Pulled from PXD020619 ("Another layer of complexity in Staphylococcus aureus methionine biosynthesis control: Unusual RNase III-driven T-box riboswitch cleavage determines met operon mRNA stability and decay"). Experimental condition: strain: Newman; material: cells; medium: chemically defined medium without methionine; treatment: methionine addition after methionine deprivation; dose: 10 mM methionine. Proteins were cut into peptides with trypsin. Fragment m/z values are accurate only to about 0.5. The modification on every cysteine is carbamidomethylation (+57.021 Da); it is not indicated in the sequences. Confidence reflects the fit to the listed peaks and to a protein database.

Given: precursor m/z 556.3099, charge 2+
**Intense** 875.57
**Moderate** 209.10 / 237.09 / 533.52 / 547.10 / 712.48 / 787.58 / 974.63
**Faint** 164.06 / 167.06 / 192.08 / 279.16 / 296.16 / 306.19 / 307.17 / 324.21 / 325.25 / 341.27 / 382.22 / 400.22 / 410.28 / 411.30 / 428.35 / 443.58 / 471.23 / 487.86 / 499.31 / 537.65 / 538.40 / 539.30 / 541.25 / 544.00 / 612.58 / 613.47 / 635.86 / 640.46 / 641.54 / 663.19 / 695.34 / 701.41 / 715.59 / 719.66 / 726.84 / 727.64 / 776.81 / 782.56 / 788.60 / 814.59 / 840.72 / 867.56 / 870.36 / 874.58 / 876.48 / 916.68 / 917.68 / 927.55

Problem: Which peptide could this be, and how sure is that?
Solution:
1. HVYVSDLLR(+10), 99%

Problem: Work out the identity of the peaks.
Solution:
- a2, 209.10
- b2, 237.09
- b3-H2O, 382.22
- b3, 400.22
- y3, 411.30
- y8++, 487.86
- b4, 499.31
- prec-H2O++, 547.10
- y5, 613.47
- b6, 701.41
- y6, 712.48
- y7, 875.57
- y7 M+1, 876.48
- b8, 927.55
- y8, 974.63

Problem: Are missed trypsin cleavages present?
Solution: Zero.

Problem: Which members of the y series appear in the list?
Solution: y3, y5, y6, y7 and y8.